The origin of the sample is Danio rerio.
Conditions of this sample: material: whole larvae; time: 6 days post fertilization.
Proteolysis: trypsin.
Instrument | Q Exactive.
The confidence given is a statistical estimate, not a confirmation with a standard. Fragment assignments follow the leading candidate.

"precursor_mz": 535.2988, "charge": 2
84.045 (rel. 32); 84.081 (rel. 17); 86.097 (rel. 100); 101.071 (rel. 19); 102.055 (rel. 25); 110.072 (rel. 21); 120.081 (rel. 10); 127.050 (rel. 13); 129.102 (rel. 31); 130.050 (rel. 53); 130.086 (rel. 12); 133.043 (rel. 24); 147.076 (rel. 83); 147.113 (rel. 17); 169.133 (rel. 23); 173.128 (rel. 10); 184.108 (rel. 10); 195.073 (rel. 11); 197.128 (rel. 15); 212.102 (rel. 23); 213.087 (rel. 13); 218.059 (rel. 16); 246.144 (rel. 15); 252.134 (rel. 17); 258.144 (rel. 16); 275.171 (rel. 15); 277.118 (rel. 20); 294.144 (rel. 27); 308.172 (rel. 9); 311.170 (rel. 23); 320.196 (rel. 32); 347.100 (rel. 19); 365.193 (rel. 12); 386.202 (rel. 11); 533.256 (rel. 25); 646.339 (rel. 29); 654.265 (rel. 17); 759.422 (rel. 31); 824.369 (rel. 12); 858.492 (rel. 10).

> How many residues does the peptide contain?
Length: 9 residues.

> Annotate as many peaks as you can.
- y(1) +K, 147.113
- y(2) +Q, 275.171
- y(4) +EE, 533.256
- y(5) +I, 646.339
- y(6) +I, 759.422
- y(7) +V, 858.492
- b(2) +NP, 212.102
- b(3) +V, 311.170
- y(1)-18, 129.102
- y(1)-17, 130.086
- y(2)-17, 258.144
- y(3)-18, 386.202
- b(2)-17, 195.073
- b(3)-17, 294.144
- a(2), 184.108
- imm E-18, 84.045
- imm K-17, 84.081
- imm L/I, 86.097
- imm Q, 101.071
- imm E, 102.055

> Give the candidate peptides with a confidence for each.
NPVIIEEQK
Chance of being right: 99%

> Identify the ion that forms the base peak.
That's imm L/I at m/z 86.097, in other words the immonium ion of leucine or isoleucine.

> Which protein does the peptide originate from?
Titin isoform X1 (ttn.1, A0AC58GHJ4), residues 8843 to 8851.

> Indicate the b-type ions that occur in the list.
b2 and b3.